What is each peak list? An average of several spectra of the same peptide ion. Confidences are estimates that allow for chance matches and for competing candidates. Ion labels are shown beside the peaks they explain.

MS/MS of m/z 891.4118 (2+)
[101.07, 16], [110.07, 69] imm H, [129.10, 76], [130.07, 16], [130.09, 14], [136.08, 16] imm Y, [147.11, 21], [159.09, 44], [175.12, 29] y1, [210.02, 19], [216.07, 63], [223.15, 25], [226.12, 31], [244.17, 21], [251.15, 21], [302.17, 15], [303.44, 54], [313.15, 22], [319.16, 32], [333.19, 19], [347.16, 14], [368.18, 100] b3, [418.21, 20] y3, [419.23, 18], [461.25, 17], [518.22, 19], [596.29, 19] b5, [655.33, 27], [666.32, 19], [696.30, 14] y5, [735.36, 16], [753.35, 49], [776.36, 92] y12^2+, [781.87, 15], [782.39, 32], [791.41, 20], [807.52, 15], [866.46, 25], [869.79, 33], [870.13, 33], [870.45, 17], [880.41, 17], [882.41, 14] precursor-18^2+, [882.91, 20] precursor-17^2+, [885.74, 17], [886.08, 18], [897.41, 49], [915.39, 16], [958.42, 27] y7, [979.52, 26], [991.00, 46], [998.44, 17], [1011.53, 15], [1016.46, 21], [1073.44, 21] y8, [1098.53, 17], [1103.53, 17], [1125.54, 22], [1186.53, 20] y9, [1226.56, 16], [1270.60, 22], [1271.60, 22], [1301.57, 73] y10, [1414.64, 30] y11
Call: VMHIDLDYVYDENR - confident, 99%
Chemical formula: C78H116N20O26S | Calculated monoisotopic mass: 1780.8090 Da | Backbone bonds with an ion: 9 of 13 | Residues whose order the peaks leave open: V1-M2, Y8-V9, Y10-D11, E12-N13

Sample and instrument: Derived from Escherichia coli. The technique used to fragment the peptides was HCD.